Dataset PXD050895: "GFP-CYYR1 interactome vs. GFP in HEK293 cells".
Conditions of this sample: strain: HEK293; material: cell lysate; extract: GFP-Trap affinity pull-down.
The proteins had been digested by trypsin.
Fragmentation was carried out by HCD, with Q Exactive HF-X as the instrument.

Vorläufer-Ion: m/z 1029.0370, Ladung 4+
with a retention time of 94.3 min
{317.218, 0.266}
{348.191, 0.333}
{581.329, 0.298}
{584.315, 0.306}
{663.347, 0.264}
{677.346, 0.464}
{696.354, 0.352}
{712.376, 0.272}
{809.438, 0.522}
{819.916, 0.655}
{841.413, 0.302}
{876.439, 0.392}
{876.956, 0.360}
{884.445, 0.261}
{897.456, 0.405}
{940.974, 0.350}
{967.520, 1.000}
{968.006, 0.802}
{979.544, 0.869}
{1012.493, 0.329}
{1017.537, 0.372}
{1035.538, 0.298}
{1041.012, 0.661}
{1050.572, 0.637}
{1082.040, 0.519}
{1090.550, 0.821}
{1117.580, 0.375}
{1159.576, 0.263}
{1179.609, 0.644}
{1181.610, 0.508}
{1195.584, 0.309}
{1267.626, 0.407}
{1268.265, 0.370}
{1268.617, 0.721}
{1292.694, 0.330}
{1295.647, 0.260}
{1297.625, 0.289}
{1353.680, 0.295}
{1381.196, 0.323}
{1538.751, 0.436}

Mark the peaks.
  317.218 y3 +LGK
  581.329 y5 +TY
  696.354 y6 +D
  809.438 y7 +L
  979.544 y9 +GI
  1050.572 y10 +A
  1179.609 y11 +E
  1292.694 y12 +L
  1538.751 y14 +DM
  967.520 y18++
  1181.610 y22++
  1295.647 y24++ +DI
  348.191 b3 +LYA
  584.315 b5 +VH
  712.376 b6 +Q
  841.413 b7 +E
  1012.493 b9 +GN
  1353.680 b12 +KNV
  677.346 b12++
  819.916 b15++ +GLD
  940.974 b17++ +IE
  1041.012 b19++ +AE
  1090.550 b20++ +V
  897.456 b25+++
  1082.040 b20-NH3++

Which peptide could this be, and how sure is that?
LYAVHQEGNKNVGLDIEAEVPAVKDMLEAGILDTYLGK (99%)

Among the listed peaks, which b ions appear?
b3, b5, b6, b7, b9, b12, b15, b17, b19, b20 and b25.